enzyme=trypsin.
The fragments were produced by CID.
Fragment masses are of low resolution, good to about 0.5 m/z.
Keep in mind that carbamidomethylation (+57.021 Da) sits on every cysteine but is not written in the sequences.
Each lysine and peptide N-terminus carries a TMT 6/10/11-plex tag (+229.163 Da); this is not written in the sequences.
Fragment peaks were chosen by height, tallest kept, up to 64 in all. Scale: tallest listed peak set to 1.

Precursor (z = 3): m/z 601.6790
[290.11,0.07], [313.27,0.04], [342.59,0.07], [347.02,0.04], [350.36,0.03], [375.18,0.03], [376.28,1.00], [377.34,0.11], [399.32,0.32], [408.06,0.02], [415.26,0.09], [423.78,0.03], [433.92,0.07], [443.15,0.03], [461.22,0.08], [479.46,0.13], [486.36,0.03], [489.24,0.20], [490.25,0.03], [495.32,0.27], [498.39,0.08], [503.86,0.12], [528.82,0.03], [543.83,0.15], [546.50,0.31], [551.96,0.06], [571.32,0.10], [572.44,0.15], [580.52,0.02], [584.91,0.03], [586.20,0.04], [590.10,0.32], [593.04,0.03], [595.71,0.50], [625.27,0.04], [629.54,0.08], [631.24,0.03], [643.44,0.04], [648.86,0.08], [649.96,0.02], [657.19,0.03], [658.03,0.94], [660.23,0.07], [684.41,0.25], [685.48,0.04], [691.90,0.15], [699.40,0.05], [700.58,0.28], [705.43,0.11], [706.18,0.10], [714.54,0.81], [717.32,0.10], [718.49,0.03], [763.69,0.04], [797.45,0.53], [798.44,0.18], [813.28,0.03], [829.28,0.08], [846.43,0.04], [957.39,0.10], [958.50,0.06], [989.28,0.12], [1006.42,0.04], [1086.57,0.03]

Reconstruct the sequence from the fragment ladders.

Neutral precursor mass: 1802.015 Da, from m/z 601.6790 at charge 3+.

For the y series, read from the C-terminus and start from water plus a proton (19.018):
y1 376.28: +357.26 = K(+229.16)
y2 489.24: +112.96 = L/I
y3 546.50: +57.26 = G
y5 717.32: +170.82 = perhaps G + N (order unknown)
y6 846.43: +129.11 = E
y7 1006.42: +159.99 = C(+57.02)
Beyond the last y ion, up to the whole peptide (MH+): 796.60 = residues not identified by this step

b series read N-terminus first; origin at a proton (1.007):
b2 443.15: +442.14 = perhaps G + R, or N + V, after taking off the terminal +229.16 (order unknown)
b3 571.32: +128.17 = Q
b4 684.41: +113.09 = L/I
b5 797.45: +113.04 = L/I
b6 957.39: +159.94 = C(+57.02)
b7 1086.57: +129.18 = E

Combined: {442.14}QLLCE{170.82}GLK. These steps give only the mass of each gap. Leu and Ile weigh the same, so both are written L.

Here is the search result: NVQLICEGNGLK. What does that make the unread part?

442.14 = (+229.16)-NV (calculated 442.274)
170.82 = GN (calculated 171.064)
Calculated mass 1802.013 Da; observed 1802.015 Da.

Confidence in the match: 99%
Peaks accounted for:
y1: 376.28
y1 isotope: 377.34
b5 2+: 399.32
y6 2+: 423.78
b2: 443.15
b6 2+: 479.46
y2: 489.24
y2 isotope: 490.25
y7 2+: 503.86
b7 2+: 543.83
y3: 546.50
b3: 571.32
b8 2+: 572.44
precursor-H2O 3+: 595.71
b9 2+: 629.54
y4-NH3: 643.44
b10 2+: 658.03
b4: 684.41
b4 isotope: 685.48
y5-H2O: 699.40
b11-H2O 2+: 705.43
b11 2+: 714.54
y5: 717.32
y5 isotope: 718.49
b5: 797.45
b5 isotope: 798.44
y6: 846.43
b6: 957.39
b6 isotope: 958.50
y7: 1006.42
b7: 1086.57